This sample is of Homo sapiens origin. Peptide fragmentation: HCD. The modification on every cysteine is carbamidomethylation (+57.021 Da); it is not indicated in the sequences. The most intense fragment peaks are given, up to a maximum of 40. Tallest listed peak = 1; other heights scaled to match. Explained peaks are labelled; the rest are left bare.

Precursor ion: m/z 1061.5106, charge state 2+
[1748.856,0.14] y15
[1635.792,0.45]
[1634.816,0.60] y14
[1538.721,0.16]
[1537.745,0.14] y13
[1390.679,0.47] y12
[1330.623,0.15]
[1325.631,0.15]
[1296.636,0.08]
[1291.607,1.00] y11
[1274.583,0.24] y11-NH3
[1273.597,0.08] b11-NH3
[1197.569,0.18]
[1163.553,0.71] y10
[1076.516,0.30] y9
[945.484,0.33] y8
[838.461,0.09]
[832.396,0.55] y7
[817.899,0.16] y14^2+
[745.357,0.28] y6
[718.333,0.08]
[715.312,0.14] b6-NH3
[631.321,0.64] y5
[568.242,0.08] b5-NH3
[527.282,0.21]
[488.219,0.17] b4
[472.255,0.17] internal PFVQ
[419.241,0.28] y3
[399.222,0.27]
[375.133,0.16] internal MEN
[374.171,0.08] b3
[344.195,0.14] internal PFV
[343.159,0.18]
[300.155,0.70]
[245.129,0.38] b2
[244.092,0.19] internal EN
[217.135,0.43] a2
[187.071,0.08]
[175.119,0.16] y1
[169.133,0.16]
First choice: IMENPFVQSMLSNPDLMR
Confidence in the match: very high
Lower-ranked matches: nothing close
Formula: C91H148N24O28S3; Monoisotopic mass: 2121.0057 Da; Explained intensity: 73%; Bond coverage: 14 of 17; Stretches of unproven order: I1-M2, P14-D15, L16-M17